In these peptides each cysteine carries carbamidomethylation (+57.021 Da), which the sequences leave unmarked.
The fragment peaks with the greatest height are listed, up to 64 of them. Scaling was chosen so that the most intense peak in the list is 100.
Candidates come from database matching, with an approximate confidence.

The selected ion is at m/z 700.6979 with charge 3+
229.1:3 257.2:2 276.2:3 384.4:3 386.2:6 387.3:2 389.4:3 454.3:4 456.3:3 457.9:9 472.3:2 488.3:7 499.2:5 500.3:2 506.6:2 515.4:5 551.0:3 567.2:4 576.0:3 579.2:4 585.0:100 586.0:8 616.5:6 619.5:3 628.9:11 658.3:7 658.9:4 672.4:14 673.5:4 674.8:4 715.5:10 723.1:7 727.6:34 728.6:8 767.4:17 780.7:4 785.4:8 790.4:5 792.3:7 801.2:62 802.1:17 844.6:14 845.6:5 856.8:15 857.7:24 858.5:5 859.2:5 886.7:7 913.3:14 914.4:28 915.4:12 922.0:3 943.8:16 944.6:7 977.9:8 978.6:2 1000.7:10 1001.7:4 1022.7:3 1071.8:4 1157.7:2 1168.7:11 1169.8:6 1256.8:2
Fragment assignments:
276.2 y2
389.4 y3
456.3 b4
472.3 y8^2
488.3 y4
515.4 b9^2
551.0 b10^2
567.2 b5-H2O
585.0 y11^2
616.5 y5
628.9 b12^2
715.5 y6
767.4 b7-H2O
785.4 b7
844.6 y7
845.6 y7 isotope
856.8 b16^2
857.7 y16-H2O^2
913.3 b17^2
914.4 b8-H2O
1000.7 y9
1001.7 y9 isotope
1071.8 y10
1157.7 b11
1168.7 y11
1169.8 y11 isotope
1256.8 b12
Peptide candidates:
1. [+26.0157]-VQDSEISFPAGVEVQVLEK | 0.75
2. none of these | 0.25

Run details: The sample was obtained from Homo sapiens. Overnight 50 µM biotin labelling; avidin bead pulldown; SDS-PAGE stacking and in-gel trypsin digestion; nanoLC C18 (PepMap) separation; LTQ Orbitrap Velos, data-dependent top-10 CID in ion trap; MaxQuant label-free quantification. Recorded for this sample: strain: MDA-MB-231; material: cells; extract: avidin pulldown of biotinylated proteins. Protease: trypsin. The instrument in this experiment was LTQ Orbitrap Velos. MS2 resolution: low (0.5 m/z tolerance).